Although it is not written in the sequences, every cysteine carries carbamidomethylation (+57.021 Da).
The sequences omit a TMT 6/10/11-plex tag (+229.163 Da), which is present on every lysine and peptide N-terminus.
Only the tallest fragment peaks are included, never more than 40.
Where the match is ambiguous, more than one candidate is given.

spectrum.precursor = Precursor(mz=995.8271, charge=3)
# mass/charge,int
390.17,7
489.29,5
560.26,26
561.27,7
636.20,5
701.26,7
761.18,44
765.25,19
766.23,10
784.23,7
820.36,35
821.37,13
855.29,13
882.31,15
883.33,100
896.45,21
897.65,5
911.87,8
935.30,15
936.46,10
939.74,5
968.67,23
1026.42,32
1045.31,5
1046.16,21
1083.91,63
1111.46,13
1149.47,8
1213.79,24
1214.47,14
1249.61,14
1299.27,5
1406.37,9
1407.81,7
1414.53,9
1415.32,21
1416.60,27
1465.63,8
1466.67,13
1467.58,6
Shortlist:
1. CVFEMPNENDKLN(deam)DMEPSK (prob. 0.95)
Modified residues: deamidation on N13; Bond coverage: 13 of 18; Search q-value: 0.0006; Protein match: Vesicle-associated membrane protein-associated protein A (Vapa, Q9WV55); Protein's organism: Mus musculus; Residues whose order the peaks leave open: P6-N7, E8-D10, P17-K19
Annotated peaks:
560.26: y_3
820.36: y_5
935.30: y_6
761.18: y_9 2+
939.74: y_12 2+
1045.31: y_14 2+
1111.46: y_15 2+
784.23: y_16 3+
390.17: b_1
489.29: b_2
636.20: b_3
765.25: b_4
896.45: b_5
1465.63: b_10
911.87: b_11 2+
968.67: b_12 2+
1026.42: b_13 2+
1083.91: b_14 2+
1149.47: b_15 2+
1213.79: b_16 2+
561.27: y_3 iso1
766.23: b_4 iso1
821.37: y_5 iso1
936.46: y_6 iso1

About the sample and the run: In terms of species, the sample is from Mus musculus. Proteolysis was carried out with trypsin. Instrument: Orbitrap Fusion Lumos, CID. The fragment scans are low resolution (about ±0.5 m/z).